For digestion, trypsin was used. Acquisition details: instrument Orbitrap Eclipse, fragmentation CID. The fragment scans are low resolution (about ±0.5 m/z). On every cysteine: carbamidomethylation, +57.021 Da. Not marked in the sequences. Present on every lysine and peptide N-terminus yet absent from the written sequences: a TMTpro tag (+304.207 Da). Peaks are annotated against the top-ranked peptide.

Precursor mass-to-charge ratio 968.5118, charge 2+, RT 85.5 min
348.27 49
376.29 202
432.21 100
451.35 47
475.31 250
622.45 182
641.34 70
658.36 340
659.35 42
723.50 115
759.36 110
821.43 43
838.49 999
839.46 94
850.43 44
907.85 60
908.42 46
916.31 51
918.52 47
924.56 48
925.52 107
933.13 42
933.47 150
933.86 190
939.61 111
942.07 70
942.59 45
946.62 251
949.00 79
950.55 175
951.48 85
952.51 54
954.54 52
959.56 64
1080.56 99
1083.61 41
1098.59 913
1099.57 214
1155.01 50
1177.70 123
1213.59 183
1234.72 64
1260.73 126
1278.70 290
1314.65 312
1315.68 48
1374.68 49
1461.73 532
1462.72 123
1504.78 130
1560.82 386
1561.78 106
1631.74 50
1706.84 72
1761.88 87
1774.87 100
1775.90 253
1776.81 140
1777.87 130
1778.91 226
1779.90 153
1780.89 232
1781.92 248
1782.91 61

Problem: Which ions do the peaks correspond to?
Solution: 348.27: a1, 376.29: b1, 432.21: y3, 475.31: b2, 622.45: b3, 641.34: y5-NH3, 658.36: y5, 659.35: y5 isotope, 723.50: b4, 759.36: y6, 821.43: b5-NH3, 838.49: b5, 839.46: b5 isotope, 939.61: a6, 950.55: b6-NH3, 951.48: b6-NH3 isotope, 959.56: precursor-H2O++, 1080.56: y9-H2O, 1098.59: y9, 1099.57: y9 isotope, 1177.70: b8, 1213.59: y10, 1260.73: b9-H2O, 1278.70: b9, 1314.65: y11, 1315.68: y11 isotope, 1461.73: y12, 1462.72: y12 isotope, 1504.78: b11, 1560.82: y13, 1561.78: y13 isotope, 1761.88: b13

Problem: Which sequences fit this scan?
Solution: AVFTDEPLTPEWAR
ID confidence: 99%

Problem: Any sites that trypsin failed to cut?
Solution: Zero.

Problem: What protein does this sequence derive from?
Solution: Transcriptional regulator, TetR family (KY5_7727c, A0A291QMU0), residues 168 to 181.

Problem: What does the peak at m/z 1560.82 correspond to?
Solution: m/z 1560.82 is y13: the last 13 residues (VFTDEPLTPEWAR), charge 1+.

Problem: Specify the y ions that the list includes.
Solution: y3, y5, y6, y9, y10, y11, y12 and y13.